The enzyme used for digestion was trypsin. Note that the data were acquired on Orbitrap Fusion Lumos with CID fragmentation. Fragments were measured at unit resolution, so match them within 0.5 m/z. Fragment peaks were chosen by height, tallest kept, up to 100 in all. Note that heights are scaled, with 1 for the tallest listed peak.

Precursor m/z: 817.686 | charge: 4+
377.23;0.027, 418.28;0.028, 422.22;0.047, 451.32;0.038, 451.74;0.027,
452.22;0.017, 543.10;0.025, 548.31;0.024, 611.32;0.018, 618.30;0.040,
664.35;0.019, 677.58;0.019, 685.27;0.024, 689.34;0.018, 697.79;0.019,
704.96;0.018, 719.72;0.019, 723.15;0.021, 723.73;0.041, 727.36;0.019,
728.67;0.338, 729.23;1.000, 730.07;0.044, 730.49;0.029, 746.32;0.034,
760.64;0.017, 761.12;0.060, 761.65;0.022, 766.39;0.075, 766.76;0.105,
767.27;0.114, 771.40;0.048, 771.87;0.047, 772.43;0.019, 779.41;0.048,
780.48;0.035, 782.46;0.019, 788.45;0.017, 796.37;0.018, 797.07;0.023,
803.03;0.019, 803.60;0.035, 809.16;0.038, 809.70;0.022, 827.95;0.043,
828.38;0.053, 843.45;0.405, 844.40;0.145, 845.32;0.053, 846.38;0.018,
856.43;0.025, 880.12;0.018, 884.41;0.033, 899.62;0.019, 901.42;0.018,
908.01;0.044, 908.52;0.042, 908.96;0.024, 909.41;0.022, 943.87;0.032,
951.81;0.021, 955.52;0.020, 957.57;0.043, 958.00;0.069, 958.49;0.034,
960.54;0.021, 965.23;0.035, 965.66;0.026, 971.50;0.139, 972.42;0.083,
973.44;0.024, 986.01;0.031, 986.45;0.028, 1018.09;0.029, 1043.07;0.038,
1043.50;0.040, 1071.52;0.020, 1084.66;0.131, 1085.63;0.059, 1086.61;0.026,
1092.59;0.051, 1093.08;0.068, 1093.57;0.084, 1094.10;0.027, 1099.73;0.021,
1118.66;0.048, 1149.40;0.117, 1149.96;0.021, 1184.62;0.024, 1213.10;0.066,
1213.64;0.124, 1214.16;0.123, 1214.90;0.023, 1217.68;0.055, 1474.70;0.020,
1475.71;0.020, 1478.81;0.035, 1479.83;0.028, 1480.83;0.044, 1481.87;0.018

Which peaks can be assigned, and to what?
377.23 y3 +MAR | 618.30 y6 +GAI | 843.45 y9 +PGA | 971.50 y10 +Q | 1084.66 y11 +L | 957.57 b14^2 | 986.01 b15^2 +G | 1043.07 b16^2 +N | 1092.59 b17^2 +V | 1149.40 b18^2 +L | 1213.64 b19^2 +Q | 729.23 y8-17 or b4-17 | 844.40 y9+i | 972.42 y10+i | 1085.63 y11+i

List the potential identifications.
(tmtpro)-DVNLRPEQLGDIC(cam)VGNVLQPGAGAIMAR (confident)

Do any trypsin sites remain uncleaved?
No, none.